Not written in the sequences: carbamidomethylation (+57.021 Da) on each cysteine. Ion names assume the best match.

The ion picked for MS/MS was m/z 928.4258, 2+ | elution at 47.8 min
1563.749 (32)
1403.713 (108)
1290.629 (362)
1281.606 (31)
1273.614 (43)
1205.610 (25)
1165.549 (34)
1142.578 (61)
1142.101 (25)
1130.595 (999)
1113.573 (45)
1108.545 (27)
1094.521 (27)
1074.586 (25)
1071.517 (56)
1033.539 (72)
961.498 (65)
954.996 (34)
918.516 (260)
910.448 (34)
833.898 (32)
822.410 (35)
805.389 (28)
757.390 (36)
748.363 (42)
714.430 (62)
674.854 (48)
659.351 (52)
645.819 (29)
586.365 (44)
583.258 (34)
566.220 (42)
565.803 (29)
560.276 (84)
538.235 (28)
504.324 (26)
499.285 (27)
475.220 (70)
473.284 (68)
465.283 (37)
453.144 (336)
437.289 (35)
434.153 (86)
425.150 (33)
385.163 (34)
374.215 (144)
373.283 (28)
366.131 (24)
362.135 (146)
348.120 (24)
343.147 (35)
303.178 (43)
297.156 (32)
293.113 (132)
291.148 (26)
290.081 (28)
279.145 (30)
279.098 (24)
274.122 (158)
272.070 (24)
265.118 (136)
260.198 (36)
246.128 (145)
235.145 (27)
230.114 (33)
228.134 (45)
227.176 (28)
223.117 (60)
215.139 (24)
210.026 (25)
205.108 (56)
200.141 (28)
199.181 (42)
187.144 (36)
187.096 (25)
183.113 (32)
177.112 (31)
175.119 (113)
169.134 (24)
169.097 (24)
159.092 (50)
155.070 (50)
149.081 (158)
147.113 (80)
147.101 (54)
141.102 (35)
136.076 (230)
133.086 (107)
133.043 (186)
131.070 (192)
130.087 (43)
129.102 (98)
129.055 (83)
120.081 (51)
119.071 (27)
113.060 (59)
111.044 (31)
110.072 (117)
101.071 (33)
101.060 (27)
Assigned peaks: 101.071 [Q immonium], 120.081 [F immonium], 133.043 [C(cam) immonium], 136.076 [Y immonium], 175.119 [y1], 246.128 [int(CL-CO)], 265.118 [a2], 272.070 [int(EC-H2O)], 274.122 [int(CL)], 290.081 [int(EC)], 293.113 [b2], 303.178 [y2], 374.215 [y3], 425.150 [a3], 434.153 [int(CLC)], 453.144 [b3], 473.284 [y4], 565.803 [y10 2+], 586.365 [y5], 645.819 [y11 2+], 714.430 [y6], 918.516 [y8], 1033.539 [y9], 1113.573 [y10-NH3], 1130.595 [y10], 1273.614 [y11-NH3], 1290.629 [y11], 1403.713 [y12], 1563.749 [y13]
Rank 1: YECLCPDGFQLVAQR
How sure: confident, 99%
Modified residues: only the fixed ones | Mass error: -1.2 ppm | Intensity explained: 55% | Bond coverage: 12 of 14 | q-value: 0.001 | Cleavage: one end was not made by the enzyme | Stretches of unproven order: Y1-E2, G8-F9

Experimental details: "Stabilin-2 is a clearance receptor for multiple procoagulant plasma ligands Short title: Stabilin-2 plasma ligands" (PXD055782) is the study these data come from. Organism: Homo sapiens. The sample: material: cultured cells incubated with human plasma; treatment: human plasma and biotin (TurboID proximity labeling); extract: streptavidin pull-down of biotinylated proteins. The proteins underwent trypsin digestion. Spectra from Q Exactive, fragmentation method HCD.